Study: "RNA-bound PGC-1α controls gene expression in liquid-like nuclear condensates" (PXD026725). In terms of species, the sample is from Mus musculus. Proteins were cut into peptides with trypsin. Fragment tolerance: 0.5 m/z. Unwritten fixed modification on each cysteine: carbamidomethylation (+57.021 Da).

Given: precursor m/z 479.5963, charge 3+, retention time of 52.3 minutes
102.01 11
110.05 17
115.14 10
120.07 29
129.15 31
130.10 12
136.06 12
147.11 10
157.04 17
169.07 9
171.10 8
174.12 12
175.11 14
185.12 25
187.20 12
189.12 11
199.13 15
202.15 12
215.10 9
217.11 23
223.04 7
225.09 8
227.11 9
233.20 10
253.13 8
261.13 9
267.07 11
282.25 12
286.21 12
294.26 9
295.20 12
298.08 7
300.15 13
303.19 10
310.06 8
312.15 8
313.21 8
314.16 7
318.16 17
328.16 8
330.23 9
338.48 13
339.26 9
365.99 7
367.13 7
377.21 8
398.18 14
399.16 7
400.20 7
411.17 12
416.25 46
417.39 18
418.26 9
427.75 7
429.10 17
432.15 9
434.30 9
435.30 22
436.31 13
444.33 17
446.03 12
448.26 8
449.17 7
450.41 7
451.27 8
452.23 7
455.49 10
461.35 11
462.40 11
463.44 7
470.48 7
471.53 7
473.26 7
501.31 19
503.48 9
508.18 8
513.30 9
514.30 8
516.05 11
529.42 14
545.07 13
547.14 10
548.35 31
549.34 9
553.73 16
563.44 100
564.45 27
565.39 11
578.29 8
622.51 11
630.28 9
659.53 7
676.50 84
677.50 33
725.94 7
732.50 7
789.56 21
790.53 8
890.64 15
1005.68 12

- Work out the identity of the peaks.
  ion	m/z
y1	147.11
y3	416.25
y4	563.44
y4 2+	282.25
y5	676.50
y6	789.56
y7	890.64
y7 2+	446.03
y8	1005.68
y8 2+	503.48
b2	202.15
b4	432.15
y1-H2O	129.15
y2-NH3	286.21
y5-NH3	659.53
b2-NH3	185.12
b6-H2O	630.28
a2	174.12
y2 or a3	303.19
immonium F	120.07
y3 isotope	417.39
y4 isotope	564.45
y5 isotope	677.50
y6 isotope	790.53

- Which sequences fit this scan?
  NSETDTIIFIRK - high, 99%

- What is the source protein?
  Myosin-binding protein C, slow-type (Mybpc1, A0A571BEN1), residues 858 to 869.

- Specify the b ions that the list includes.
  b2 and b4.